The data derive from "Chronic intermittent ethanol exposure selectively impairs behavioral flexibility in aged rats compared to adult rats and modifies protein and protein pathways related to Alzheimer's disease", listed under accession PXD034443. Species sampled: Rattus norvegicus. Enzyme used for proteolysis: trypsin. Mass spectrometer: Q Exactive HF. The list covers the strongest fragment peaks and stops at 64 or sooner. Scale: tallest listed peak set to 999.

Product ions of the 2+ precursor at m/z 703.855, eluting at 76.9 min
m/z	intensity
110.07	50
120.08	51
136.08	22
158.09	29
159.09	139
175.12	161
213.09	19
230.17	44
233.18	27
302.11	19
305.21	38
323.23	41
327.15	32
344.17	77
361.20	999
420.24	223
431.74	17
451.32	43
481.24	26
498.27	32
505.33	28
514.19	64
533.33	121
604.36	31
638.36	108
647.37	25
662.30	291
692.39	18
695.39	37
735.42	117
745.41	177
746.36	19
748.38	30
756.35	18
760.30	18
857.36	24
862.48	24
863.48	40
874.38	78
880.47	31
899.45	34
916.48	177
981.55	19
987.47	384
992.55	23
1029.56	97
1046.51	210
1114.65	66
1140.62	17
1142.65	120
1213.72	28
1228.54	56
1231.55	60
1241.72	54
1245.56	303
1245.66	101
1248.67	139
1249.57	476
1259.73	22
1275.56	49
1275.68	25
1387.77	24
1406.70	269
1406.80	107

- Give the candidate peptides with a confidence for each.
  [TMTpro]-DLPDWDWR
Assignment confidence: confident

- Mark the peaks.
  175.12 (y1) | 361.20 (y2) | 662.30 (y4) | 874.38 (y6) | 987.47 (y7) | 420.24 (b1) | 533.33 (b2) | 745.41 (b4) | 1046.51 (b6) | 158.09 (y1-NH3) | 344.17 (y2-NH3) | 760.30 (y5-NH3) | 857.36 (y6-NH3) | 505.33 (a2) | 1406.70 (parent) | 213.09 (internal PD) | 302.11 (internal DW) | 514.19 (internal PDWD) | 159.09 (immonium W) | 305.21 (cleaved tag)

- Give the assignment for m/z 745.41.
  mz=745.41; ion=b4; description=the first 4 residues (DLPD), charge 1+